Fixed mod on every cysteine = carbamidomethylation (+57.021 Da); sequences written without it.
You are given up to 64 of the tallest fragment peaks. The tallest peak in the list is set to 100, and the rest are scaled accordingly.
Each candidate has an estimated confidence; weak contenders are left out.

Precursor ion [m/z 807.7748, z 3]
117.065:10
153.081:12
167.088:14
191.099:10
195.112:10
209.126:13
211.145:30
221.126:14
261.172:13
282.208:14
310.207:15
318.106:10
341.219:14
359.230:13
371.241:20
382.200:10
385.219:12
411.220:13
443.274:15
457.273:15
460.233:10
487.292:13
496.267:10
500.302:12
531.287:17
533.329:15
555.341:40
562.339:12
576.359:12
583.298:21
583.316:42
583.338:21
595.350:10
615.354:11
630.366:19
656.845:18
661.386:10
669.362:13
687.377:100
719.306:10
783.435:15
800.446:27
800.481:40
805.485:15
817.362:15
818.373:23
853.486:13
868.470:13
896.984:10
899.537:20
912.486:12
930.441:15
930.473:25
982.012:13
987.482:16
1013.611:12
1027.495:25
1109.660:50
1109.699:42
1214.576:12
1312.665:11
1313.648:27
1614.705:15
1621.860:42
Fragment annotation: 531.29 [y5], 630.37 [y6], 687.38 [y7], 800.48 [y8], 899.54 [y9], 1109.66 [y11], 555.34 [y11^2], 817.36 [b8], 930.47 [b9], 987.48 [b10], 1312.67 [b13], 1621.86 [b16], 669.36 [y7-H2O], 783.44 [y8-NH3], 341.22 [int(LGVA)]
Suggested sequence: EVGADM(ox)VVIGPEVPLVLGVADAVR, fairly confident, 90%
Precursor mass error: +1.7 ppm
Cleavages seen: 9 of 23
Residues the ladder does not order: E1-V8, P11-V13, P14-L15, A20-R24

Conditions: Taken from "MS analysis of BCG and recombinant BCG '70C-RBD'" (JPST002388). The sample: organism: Mycobacterium bovis BCG; medium: Sauton medium; extract: SDS-PAGE gel band, in-gel trypsin digest. The protease here was trypsin. Instrument | TripleTOF 5600.